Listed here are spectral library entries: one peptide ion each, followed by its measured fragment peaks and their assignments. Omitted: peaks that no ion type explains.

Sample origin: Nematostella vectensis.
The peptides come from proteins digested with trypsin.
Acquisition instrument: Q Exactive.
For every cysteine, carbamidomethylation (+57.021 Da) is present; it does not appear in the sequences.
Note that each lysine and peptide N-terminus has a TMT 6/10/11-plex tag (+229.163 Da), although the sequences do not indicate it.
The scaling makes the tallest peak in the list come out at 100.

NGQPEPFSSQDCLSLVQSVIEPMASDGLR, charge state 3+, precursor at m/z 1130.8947
MZ 755.386 height 100 id b_5;
MZ 529.291 height 92 id b_3;
MZ 846.411 height 79 id y_8;
MZ 345.223 height 71 id y_3;
MZ 1088.538 height 46 id y_10;
MZ 999.506 height 30 id b_7;
MZ 975.453 height 28 id y_9;
MZ 175.118 height 22 id y_1;
MZ 1086.538 height 19 id b_8;
MZ 1274.637 height 17 id y_12;
MZ 297.155 height 14 id VQS-H2O internal;
MZ 1402.696 height 13 id y_13;
MZ 1416.657 height 13 id b_11;
MZ 501.296 height 12 id a_3;
MZ 1187.605 height 11 id y_11;
MZ 230.169 height 10 id tag ion;
MZ 662.274 height 9 id PFSSQD internal;
MZ 1301.630 height 9 id b_10;
MZ 344.212 height 9 id b_1;
MZ 216.097 height 8 id SQ internal;
MZ 1385.677 height 8 id y_13-NH3;
MZ 727.391 height 8 id a_5;
MZ 1173.571 height 7 id b_9;
MZ 198.087 height 7 id SQ-H2O internal;
MZ 228.134 height 7 id VQ internal;
MZ 201.123 height 7 id LS internal;
MZ 1501.764 height 7 id y_14;
MZ 276.064 height 7 id DC internal;
MZ 401.233 height 7 id b_2;
MZ 315.165 height 6 id VQS internal;
MZ 133.043 height 6 id C(cam) immonium;
MZ 547.284 height 6 id y_5;
MZ 971.510 height 6 id a_7;
MZ 331.124 height 6 id SQD internal;
MZ 957.451 height 6 id y_9-H2O;
MZ 738.362 height 5 id b_5-NH3;
MZ 618.319 height 5 id y_6;
MZ 101.071 height 5 id Q immonium;
MZ 1068.526 height 5 id b_8-H2O;
MZ 288.202 height 5 id y_2;
MZ 332.159 height 4 id PFS internal;
MZ 158.092 height 4 id y_1-NH3;
MZ 502.194 height 4 id PMASD internal;
MZ 244.092 height 4 id QD internal;
MZ 829.385 height 4 id y_8-NH3;
MZ 418.155 height 4 id SSQD internal;
MZ 300.191 height 4 id SLV internal;
MZ 1155.557 height 4 id b_9-H2O;
MZ 229.100 height 4 id PM internal;
MZ 120.081 height 4 id F immonium;
MZ 852.437 height 4 id b_6
P(correct): 90%

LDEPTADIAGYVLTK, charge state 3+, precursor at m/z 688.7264
MZ 971.484 height 100 id b_7;
MZ 136.075 height 92 id Y immonium;
MZ 477.322 height 62 id y_2;
MZ 590.405 height 61 id y_3;
MZ 376.274 height 41 id y_1;
MZ 587.322 height 28 id b_3;
MZ 1212.626 height 26 id b_10;
MZ 230.169 height 19 id tag ion;
MZ 785.422 height 19 id b_5;
MZ 953.477 height 15 id b_7-H2O;
MZ 1084.569 height 15 id b_8;
MZ 838.448 height 13 id b_6-H2O;
MZ 909.558 height 13 id y_6;
MZ 458.280 height 12 id b_2;
MZ 767.411 height 12 id b_5-H2O;
MZ 1155.606 height 11 id b_9;
MZ 856.458 height 10 id b_6;
MZ 385.170 height 10 id PTAD internal;
MZ 201.123 height 7 id DI-CO internal;
MZ 221.091 height 6 id GY internal;
MZ 235.143 height 6 id YV-CO internal;
MZ 193.097 height 6 id GY-CO internal;
MZ 757.426 height 5 id a_5;
MZ 852.535 height 5 id y_5;
MZ 980.593 height 5 id y_7;
MZ 292.128 height 4 id AGY internal;
MZ 572.395 height 4 id y_3-H2O;
MZ 684.373 height 4 id b_4;
MZ 1056.572 height 3 id a_8;
MZ 242.149 height 3 id IAG internal;
MZ 559.328 height 3 id a_3;
MZ 229.117 height 3 id DI internal;
MZ 187.071 height 3 id AD internal;
MZ 320.160 height 3 id GYV internal;
MZ 185.164 height 3 id VL-CO internal;
MZ 263.138 height 2 id YV internal;
MZ 300.154 height 2 id ADI internal;
MZ 343.253 height 2 id b_1;
MZ 1375.688 height 2 id b_11;
MZ 199.107 height 2 id PT internal;
MZ 185.128 height 2 id IA internal;
MZ 671.464 height 2 id y_4-H2O;
MZ 336.234 height 2 id y_4-H2O(2+);
MZ 213.159 height 2 id VL internal;
MZ 227.102 height 1 id EP internal
P(correct): 99%

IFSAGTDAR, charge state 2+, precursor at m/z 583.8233
MZ 246.155 height 100 id y_2;
MZ 230.169 height 38 id tag ion;
MZ 921.485 height 26 id b_7;
MZ 175.118 height 21 id y_1;
MZ 343.253 height 18 id b_1;
MZ 315.258 height 13 id a_1;
MZ 824.386 height 12 id y_8;
MZ 490.321 height 9 id b_2;
MZ 577.353 height 8 id b_3;
MZ 158.092 height 8 id y_1-NH3;
MZ 229.129 height 7 id y_2-NH3;
MZ 705.411 height 6 id b_5;
MZ 648.389 height 6 id b_4;
MZ 112.087 height 4 id R-NH3 immonium;
MZ 677.319 height 4 id y_7;
MZ 806.456 height 4 id b_6;
MZ 559.342 height 2 id b_3-H2O;
MZ 462.326 height 2 id a_2;
MZ 120.081 height 2 id F immonium;
MZ 903.474 height 2 id b_7-H2O;
MZ 344.156 height 2 id y_3-NH3;
MZ 574.813 height 2 id parent-H2O(2+);
MZ 620.397 height 2 id a_4;
MZ 778.464 height 2 id a_6;
MZ 590.287 height 1 id y_6;
MZ 187.071 height 1 id DA internal;
MZ 630.379 height 1 id b_4-H2O;
MZ 519.251 height 1 id y_5;
MZ 788.447 height 1 id b_6-H2O;
MZ 361.181 height 1 id y_3;
MZ 549.353 height 1 id a_3
P(correct): 99%